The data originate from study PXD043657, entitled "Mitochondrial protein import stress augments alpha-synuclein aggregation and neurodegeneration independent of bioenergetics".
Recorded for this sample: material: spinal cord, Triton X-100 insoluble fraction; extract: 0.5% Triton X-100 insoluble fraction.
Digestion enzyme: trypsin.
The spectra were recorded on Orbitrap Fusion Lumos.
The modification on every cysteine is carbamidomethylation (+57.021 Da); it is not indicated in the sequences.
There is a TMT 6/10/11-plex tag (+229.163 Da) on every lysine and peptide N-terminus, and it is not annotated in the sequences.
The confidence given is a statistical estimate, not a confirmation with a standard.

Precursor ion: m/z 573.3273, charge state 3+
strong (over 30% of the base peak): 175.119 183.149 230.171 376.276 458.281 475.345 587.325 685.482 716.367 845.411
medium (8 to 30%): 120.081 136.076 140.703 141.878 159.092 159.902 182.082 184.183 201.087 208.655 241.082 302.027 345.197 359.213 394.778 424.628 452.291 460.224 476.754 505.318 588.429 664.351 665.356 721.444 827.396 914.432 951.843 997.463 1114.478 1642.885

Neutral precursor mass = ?
With 1.00728 as the proton mass, (m/z − 1.00728) × 3 = 1716.960 Da.

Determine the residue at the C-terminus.
Lysine [K].

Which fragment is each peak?
intact tag 230.17
b1 345.20
y1 376.28
b2 458.28
y2 475.35
b3 587.33
y3 588.43
y4 685.48
b4 716.37
b5-H2O 827.40
b5 845.41
b6-H2O 914.43

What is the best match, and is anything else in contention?
DLEEESTPIVK, probability 0.99

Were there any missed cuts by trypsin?
Zero missed sites.